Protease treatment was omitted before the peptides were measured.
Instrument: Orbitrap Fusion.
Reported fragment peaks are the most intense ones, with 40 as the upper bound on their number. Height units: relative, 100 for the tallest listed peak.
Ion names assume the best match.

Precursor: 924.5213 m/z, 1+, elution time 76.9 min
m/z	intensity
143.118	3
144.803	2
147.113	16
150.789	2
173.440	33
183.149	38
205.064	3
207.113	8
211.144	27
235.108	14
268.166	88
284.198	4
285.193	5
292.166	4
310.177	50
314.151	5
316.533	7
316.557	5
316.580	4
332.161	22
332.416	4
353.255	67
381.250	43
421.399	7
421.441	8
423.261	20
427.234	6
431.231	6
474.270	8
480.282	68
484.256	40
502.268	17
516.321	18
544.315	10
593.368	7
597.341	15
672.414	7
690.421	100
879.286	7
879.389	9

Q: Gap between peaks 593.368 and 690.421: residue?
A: Gap of 97.053 observed, consistent with residue mass 97.053 for proline (P).

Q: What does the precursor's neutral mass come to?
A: 923.514 Da, from (m/z − 1.00728) × 1.

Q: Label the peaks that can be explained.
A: 147.113 y1+ +K; 310.177 y2+ +Y; 423.261 y3+ +I; 480.282 y4+ +G; 593.368 y5+ +I; 690.421 y6+ +P; 235.108 b2+ +SF; 332.161 b3+ +P; 502.268 b5+ +IG; 292.166 y2-H2O+; 427.234 b4-H2O+; 484.256 b5-H2O+; 597.341 b6-H2O+; 207.113 a2+; 474.270 a5+; 183.149 PI-CO internal; 211.144 PI internal; 268.166 PIG internal; 284.198 IGI internal; 381.250 PIGI internal; 544.315 PIGIY internal

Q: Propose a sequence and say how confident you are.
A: {"SFPIGIYK": "99%"}

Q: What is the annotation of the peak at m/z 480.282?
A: m/z 480.282 = y4+; the last 4 residues (GIYK), charge 1+.

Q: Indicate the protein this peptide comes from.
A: Leucine-rich repeat-containing protein 20 (LRRC20, Q8TCA0), residues 36 to 43.

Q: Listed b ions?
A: b2, b3 and b5.